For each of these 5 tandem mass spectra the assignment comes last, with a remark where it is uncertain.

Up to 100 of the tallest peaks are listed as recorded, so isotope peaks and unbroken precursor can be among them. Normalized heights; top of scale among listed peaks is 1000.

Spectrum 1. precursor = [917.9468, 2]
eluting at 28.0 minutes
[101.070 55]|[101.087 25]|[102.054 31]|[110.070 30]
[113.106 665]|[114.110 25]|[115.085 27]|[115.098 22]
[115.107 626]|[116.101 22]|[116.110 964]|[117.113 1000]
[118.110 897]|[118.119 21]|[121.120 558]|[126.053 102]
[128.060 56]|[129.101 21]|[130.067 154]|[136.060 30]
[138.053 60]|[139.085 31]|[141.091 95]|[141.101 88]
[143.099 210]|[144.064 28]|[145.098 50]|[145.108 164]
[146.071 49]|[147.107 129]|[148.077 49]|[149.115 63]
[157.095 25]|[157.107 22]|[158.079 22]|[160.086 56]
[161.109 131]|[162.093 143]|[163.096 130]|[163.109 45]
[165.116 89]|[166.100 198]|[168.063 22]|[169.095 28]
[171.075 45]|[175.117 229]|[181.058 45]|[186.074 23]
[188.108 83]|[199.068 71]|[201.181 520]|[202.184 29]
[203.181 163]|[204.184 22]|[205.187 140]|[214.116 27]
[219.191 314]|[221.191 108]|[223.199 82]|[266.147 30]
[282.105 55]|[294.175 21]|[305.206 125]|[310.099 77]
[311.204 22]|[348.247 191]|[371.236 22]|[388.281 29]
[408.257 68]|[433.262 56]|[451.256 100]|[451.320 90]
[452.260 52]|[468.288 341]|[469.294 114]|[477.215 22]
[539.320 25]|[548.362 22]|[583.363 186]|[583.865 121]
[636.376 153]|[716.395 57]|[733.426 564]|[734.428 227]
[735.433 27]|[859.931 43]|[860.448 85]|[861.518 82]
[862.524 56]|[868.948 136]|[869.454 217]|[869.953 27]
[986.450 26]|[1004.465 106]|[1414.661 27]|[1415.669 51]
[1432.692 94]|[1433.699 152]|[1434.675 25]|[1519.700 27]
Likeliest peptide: (ac)-S(ph)SEEDK(itraq8)PPAPPVR [75%] / (ac)-SS(ph)EEDK(itraq8)PPAPPVR [20%]
Localization is not certain.
Ions assigned for the leading candidate: 102.054 -> E immonium, 113.106 -> reporter ion, 114.110 -> reporter ion, 115.107 -> reporter ion, 116.101 -> reporter ion, 116.110 -> reporter ion, 117.113 -> reporter ion, 118.110 -> reporter ion, 118.119 -> reporter ion, 121.120 -> reporter ion, 157.107 -> y1-H2O, 175.117 -> y1, 199.068 -> b2-H3PO4, 266.147 -> internal PPA, 371.236 -> y3, 451.256 -> y4-NH3, 452.260 -> y4-NH3 13C, 468.288 -> y4, 469.294 -> y4 13C, 539.320 -> y5, 583.363 -> y8^2, 583.865 -> y8^2 13C, 636.376 -> y6, 716.395 -> y7-NH3, 733.426 -> y7, 734.428 -> y7 13C, 735.433 -> y7 13C2, 868.948 -> parent-H3PO4^2, 869.454 -> parent-H3PO4^2 13C, 869.953 -> parent-H3PO4^2 13C2, 1004.465 -> b6-H3PO4

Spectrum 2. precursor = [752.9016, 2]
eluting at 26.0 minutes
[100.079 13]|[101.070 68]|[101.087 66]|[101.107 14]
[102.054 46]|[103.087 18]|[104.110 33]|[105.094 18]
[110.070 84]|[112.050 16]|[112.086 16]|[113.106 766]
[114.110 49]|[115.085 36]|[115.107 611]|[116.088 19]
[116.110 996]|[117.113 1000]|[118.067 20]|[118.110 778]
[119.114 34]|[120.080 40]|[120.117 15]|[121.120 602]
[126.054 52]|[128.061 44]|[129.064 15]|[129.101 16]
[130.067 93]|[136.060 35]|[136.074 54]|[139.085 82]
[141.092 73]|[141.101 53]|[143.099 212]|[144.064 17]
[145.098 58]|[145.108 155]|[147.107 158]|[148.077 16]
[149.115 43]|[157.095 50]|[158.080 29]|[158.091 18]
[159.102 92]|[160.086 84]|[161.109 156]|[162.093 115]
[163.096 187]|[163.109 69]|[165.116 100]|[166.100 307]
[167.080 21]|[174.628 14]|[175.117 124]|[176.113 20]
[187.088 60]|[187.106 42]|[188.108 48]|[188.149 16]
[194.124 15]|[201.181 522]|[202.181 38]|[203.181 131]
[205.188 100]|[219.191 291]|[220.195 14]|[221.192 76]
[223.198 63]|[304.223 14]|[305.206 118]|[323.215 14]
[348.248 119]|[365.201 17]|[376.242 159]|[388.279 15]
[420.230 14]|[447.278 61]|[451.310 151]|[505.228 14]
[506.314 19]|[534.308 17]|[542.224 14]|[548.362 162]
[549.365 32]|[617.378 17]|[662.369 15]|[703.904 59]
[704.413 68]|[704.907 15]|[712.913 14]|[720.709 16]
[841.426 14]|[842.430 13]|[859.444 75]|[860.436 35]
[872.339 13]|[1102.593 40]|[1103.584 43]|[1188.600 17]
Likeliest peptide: (itraq8)-AASQQS(ph)PK(itraq8) [90%]
Ions assigned: 101.070 -> Q immonium, 113.106 -> reporter ion, 114.110 -> reporter ion, 115.107 -> reporter ion, 116.110 -> reporter ion, 117.113 -> reporter ion, 118.110 -> reporter ion, 119.114 -> reporter ion, 120.117 -> reporter ion, 121.120 -> reporter ion, 305.206 -> tag ion, 348.248 -> a1, 376.242 -> b1, 447.278 -> b2, 451.310 -> y1, 506.314 -> a3, 534.308 -> b3, 548.362 -> y2, 549.365 -> y2 13C, 617.378 -> y3-H3PO4, 662.369 -> b4, 703.904 -> parent-H3PO4^2, 859.444 -> b6-H3PO4

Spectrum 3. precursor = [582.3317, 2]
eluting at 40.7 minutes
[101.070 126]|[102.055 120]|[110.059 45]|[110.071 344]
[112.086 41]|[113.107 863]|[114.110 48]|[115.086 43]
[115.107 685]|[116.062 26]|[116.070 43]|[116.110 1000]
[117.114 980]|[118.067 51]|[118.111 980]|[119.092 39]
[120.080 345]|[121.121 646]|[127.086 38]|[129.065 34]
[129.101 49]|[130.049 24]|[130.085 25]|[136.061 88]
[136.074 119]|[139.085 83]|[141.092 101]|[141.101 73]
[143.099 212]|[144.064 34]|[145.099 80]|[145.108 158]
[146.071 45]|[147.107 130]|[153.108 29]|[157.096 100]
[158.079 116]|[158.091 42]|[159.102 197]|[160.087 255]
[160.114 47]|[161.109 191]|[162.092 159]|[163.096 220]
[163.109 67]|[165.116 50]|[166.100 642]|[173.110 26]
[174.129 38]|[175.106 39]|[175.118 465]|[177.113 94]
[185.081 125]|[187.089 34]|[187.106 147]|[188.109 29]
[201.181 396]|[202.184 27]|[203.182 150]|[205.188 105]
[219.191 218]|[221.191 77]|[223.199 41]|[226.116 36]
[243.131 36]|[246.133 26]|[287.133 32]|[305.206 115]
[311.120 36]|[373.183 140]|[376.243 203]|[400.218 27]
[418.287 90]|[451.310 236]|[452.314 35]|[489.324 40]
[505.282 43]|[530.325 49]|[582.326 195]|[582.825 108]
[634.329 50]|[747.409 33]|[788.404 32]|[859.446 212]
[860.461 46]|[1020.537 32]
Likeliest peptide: (itraq8)-AEEILER [45%] / (itraq8)-AEELIER [45%]
These differ only by I and L, which have the same mass.
Ions assigned for the leading candidate: 102.055 -> E immonium, 112.086 -> R-NH3 immonium, 113.107 -> reporter ion, 114.110 -> reporter ion, 115.107 -> reporter ion, 116.110 -> reporter ion, 117.114 -> reporter ion, 118.111 -> reporter ion, 121.121 -> reporter ion, 158.091 -> y1-NH3, 175.118 -> y1, 287.133 -> y2-NH3, 376.243 -> b1, 400.218 -> y3-NH3, 505.282 -> b2, 530.325 -> y4, 582.326 -> parent^2, 582.825 -> parent^2 13C, 634.329 -> b3, 747.409 -> b4, 788.404 -> y6

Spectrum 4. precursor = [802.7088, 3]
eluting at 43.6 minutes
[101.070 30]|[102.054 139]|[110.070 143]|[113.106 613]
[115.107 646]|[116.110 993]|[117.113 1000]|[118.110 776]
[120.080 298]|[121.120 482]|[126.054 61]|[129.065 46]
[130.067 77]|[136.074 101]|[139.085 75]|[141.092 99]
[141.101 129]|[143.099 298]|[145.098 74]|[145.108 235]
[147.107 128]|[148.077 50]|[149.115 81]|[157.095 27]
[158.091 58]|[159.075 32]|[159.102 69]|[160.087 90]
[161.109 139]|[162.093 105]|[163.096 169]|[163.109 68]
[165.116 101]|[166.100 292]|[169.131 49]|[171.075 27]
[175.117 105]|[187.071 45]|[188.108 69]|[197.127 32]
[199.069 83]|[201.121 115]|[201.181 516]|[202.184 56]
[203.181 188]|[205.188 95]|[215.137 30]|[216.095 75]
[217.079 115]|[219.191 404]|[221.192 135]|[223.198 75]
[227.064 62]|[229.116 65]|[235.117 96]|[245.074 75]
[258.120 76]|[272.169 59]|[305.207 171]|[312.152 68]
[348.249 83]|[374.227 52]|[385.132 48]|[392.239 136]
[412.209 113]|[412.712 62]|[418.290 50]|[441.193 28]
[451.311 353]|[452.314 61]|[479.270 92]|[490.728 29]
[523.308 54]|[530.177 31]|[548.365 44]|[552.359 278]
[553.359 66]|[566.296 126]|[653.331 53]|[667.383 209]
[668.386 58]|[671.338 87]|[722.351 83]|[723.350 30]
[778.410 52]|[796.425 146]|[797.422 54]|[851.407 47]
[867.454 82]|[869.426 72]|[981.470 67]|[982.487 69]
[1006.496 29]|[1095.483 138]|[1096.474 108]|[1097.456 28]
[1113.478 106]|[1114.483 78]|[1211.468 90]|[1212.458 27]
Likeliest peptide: (itraq8)-SSSSS(ph)FEDLTNAEDTK(itraq8) [90%] / (itraq8)-SSSS(ph)SFEDLTNAEDTK(itraq8) [5%]
Localization is not certain.
Ions assigned for the leading candidate: 102.054 -> E immonium, 113.106 -> reporter ion, 115.107 -> reporter ion, 116.110 -> reporter ion, 117.113 -> reporter ion, 118.110 -> reporter ion, 121.120 -> reporter ion, 305.207 -> tag ion, 392.239 -> b1, 451.311 -> y1, 452.314 -> y1 13C, 479.270 -> b2, 552.359 -> y2, 553.359 -> y2 13C, 566.296 -> b3, 653.331 -> b4, 667.383 -> y3, 668.386 -> y3 13C, 722.351 -> b5-H3PO4, 723.350 -> b5-H3PO4 13C, 778.410 -> y4-H2O, 796.425 -> y4, 797.422 -> y4 13C, 867.454 -> y5, 869.426 -> b6-H3PO4, 1113.478 -> b8-H3PO4, 1114.483 -> b8-H3PO4 13C, 1211.468 -> b8

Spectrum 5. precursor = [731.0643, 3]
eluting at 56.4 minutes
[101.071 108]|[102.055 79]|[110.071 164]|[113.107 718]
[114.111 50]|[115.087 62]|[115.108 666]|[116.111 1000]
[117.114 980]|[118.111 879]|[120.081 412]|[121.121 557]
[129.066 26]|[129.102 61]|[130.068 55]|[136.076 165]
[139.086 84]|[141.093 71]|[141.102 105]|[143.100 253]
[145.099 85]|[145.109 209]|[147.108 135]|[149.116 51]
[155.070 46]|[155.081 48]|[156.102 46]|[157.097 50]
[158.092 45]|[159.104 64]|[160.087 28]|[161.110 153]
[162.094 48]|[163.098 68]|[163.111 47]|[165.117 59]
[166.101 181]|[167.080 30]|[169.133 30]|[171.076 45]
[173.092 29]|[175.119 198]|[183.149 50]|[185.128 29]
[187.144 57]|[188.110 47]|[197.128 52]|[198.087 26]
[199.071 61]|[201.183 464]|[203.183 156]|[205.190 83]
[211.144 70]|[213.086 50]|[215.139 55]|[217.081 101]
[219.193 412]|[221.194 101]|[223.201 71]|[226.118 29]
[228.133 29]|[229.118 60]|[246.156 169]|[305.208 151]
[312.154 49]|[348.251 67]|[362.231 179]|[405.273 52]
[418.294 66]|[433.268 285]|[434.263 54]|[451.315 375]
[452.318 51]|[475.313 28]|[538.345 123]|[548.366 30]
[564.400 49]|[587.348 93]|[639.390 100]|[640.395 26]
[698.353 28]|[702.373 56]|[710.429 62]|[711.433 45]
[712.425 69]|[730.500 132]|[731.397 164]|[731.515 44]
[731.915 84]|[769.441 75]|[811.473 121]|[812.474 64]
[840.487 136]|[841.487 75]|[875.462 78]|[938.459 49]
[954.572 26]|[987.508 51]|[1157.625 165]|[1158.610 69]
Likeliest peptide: (itraq8)-GAPS(ph)IGALDTLTATSK(itraq8) [99%]
Ions assigned: 113.107 -> reporter ion, 114.111 -> reporter ion, 115.108 -> reporter ion, 116.111 -> reporter ion, 117.114 -> reporter ion, 118.111 -> reporter ion, 121.121 -> reporter ion, 305.208 -> tag ion, 362.231 -> b1, 405.273 -> a2, 433.268 -> b2, 451.315 -> y1, 452.318 -> y1 13C, 538.345 -> y2, 639.390 -> y3, 640.395 -> y3 13C, 710.429 -> y4, 711.433 -> y4 13C, 712.425 -> b5-H3PO4, 769.441 -> b6-H3PO4, 811.473 -> y5, 812.474 -> y5 13C, 840.487 -> b7-H3PO4, 841.487 -> b7-H3PO4 13C, 938.459 -> b7

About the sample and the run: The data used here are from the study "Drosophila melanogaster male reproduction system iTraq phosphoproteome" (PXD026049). The analysed material came from Drosophila melanogaster. Male reproductive systems (testis, accessory gland, ejaculatory duct and bulb) dissected; proteins extracted, digested, iTRAQ-labelled, phosphopeptides enriched with TiO2; LC-MS/MS on Q Exactive HF. Experimental condition: material: male reproductive system (testis, accessory gland, ejaculatory duct, ejaculatory bulb); extract: TiO2 phosphopeptide enrichment; mixed conditions: Wolbachia wMel-infected and uninfected males, 3 replicates each. The sample was digested using trypsin. Mass spectrometer Q Exactive HF, fragmentation HCD.